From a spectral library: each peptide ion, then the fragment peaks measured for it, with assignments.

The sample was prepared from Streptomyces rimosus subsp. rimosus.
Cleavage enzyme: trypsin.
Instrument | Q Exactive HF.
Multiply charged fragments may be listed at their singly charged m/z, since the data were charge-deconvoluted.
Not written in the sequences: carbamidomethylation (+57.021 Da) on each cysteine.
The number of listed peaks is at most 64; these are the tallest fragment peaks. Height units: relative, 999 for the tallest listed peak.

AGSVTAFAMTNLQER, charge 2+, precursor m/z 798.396
110.072 [114]
120.081 [67] imm(F)
129.065 [27] b2
129.103 [120]
141.103 [40]
145.096 [28] internal TA-CO
155.081 [27] internal TA-H2O
156.077 [38]
159.113 [45]
171.075 [25]
173.092 [57] internal TA
175.119 [235] y1
183.113 [40] internal VT-H2O
185.092 [32]
191.082 [31]
198.088 [106] b3-H2O
201.123 [41] internal VT
216.098 [144] b3
219.114 [33] internal AF
226.119 [50]
244.166 [47]
252.134 [30]
254.113 [28]
269.161 [158]
270.144 [41]
283.141 [31]
287.171 [84] a4
297.156 [104] b4-H2O
299.135 [49]
304.163 [49] y2
315.166 [33] b4
323.170 [39]
327.168 [37]
339.203 [25]
341.183 [66]
352.162 [87]
353.181 [27]
370.171 [51]
380.194 [74]
398.205 [91] b5-H2O
416.215 [58] b5
424.220 [40]
432.222 [69] y3
444.227 [27]
451.233 [66]
469.242 [103] b6-H2O
487.253 [57] b6
545.309 [47] y4
569.215 [45]
616.306 [36] b7-H2O
642.327 [32] y5-NH3
659.348 [138] y5
671.302 [71]
754.436 [31]
760.397 [285] y6
873.442 [25]
891.438 [497] y7
945.452 [36] y8-NH3
962.474 [783] y8
1092.518 [40] y9-NH3
1109.543 [999] y9
1180.581 [587] y10
1281.628 [663] y11
1353.627 [83]
How sure: firm, 99%

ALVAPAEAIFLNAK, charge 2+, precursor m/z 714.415
101.072 [32]
110.072 [101]
120.081 [120] imm(F)
129.103 [76] y1-H2O
136.076 [84]
141.103 [151] internal AP-CO
143.118 [62] internal VA-CO
147.113 [62] y1
157.134 [400] a2
159.092 [39]
169.098 [216] internal AP
171.113 [77] internal VA
173.128 [32]
175.119 [102]
185.129 [954] b2
185.164 [77] internal LV-CO
187.072 [31]
197.129 [30]
201.088 [47] internal AE
201.124 [65] y2-NH3
211.145 [45]
213.160 [102] internal LV
218.151 [54] y2
228.135 [43] internal LN
229.118 [36]
239.176 [155]
242.150 [54]
256.166 [33]
284.197 [753] b3
298.140 [162] internal PAE
312.192 [43]
314.174 [30] internal EAI
315.168 [53] y3-NH3
327.238 [35] a4
332.194 [133] y3
355.235 [82] b4
369.178 [294] internal APAE
440.213 [55]
445.279 [139] y4
454.269 [49]
482.262 [138] internal PAEAI
553.298 [32]
572.822 [30] y11^2
592.346 [297] y5
601.336 [47]
629.331 [165] internal PAEAIF
705.433 [143] y6
742.416 [61]
776.468 [171] y7
856.463 [63]
870.549 [43]
898.502 [136]
905.512 [192] y8
911.533 [41]
927.490 [64]
958.542 [33] y9-H2O
973.502 [31]
976.548 [187] y9
1016.539 [46]
1056.583 [32] y10-NH3
1073.600 [999] y10
1108.600 [35]
1144.639 [185] y11
1243.702 [34] y12
How sure: firm, 99%

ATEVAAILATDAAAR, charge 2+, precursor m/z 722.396
102.056 [134] imm(E)
110.072 [122]
120.081 [137]
129.103 [94]
136.076 [88]
141.103 [96]
145.098 [56] a2
155.082 [225] b2-H2O
159.092 [63]
169.098 [139]
171.113 [60] internal VA
173.093 [134] b2
175.120 [323] y1
201.124 [235] internal EV-CO
213.088 [66] internal TE-H2O
214.119 [63] internal AAA
229.118 [157] internal EV
231.098 [114] internal TE
240.135 [67]
242.151 [62] internal VAA
256.165 [58] internal AAI
284.125 [421] b3-H2O
297.156 [63]
302.136 [266] b3
312.156 [84] internal TEV-H2O
314.170 [59]
329.194 [70]
330.166 [101] internal TEV
353.181 [76]
371.197 [69] internal EVAA
373.170 [65]
383.193 [76] b4-H2O
388.231 [353] y4
399.197 [72]
401.205 [164] b4
402.249 [79]
454.231 [132] b5-H2O
472.242 [150] b5
498.260 [72]
503.261 [130] y5
525.270 [166] b6-H2O
543.280 [245] b6
604.307 [297] y6
638.355 [72] b7-H2O
643.392 [84]
656.366 [102] b7
675.344 [725] y7
770.416 [56] y8-H2O
772.435 [299]
788.428 [999] y8
857.492 [61]
871.504 [127]
901.513 [598] y9
944.522 [126]
945.525 [435]
972.550 [694] y10
985.548 [229]
1043.588 [818] y11
1114.591 [112]
1142.654 [144] y12
1215.640 [64]
1431.852 [126]
1444.765 [77]
1729.024 [149]
How sure: firm, 99%